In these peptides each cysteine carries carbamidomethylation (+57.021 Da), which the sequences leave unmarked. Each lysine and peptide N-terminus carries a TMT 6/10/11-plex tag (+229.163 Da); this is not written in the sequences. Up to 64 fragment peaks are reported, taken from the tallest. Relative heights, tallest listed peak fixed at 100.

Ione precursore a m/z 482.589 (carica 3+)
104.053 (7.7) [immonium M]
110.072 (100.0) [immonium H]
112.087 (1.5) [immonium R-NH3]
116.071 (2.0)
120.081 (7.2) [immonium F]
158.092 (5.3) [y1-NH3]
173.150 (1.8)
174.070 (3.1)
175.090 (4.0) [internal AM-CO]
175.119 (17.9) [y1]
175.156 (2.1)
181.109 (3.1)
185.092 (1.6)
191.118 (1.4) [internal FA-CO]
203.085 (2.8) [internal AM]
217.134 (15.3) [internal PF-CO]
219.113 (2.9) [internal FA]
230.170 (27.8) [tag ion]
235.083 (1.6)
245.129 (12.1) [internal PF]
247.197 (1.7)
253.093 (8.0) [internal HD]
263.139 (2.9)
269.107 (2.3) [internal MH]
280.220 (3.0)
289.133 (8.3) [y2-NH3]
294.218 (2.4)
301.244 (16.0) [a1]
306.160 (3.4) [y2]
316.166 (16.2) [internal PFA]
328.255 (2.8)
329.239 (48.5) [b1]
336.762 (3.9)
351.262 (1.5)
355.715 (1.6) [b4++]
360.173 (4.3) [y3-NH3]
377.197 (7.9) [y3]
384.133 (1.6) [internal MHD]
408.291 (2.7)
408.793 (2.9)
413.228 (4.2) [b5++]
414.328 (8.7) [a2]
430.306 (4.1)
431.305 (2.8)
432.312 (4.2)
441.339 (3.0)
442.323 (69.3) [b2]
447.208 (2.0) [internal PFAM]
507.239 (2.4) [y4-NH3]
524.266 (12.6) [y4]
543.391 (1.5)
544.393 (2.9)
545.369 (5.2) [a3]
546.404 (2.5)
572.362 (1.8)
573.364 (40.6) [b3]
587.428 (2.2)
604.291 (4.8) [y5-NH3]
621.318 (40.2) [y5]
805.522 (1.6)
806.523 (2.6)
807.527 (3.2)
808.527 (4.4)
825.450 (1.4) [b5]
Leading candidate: VIMHDPFAMR
Posterior probability: 0.99
Elemental formula: C62[13C]4H105N16[15N]O15S2; Monoisotopic mass: 1444.7522 Da; Bonds covered: 9 of 9; Neutral mass: 1444.745 Da

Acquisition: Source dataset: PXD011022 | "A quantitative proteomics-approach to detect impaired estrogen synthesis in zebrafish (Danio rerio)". Species: Danio rerio. Sample details: material: liver; time: 21 days exposure. Protein digestion was performed with trypsin. These spectra were measured on Q Exactive.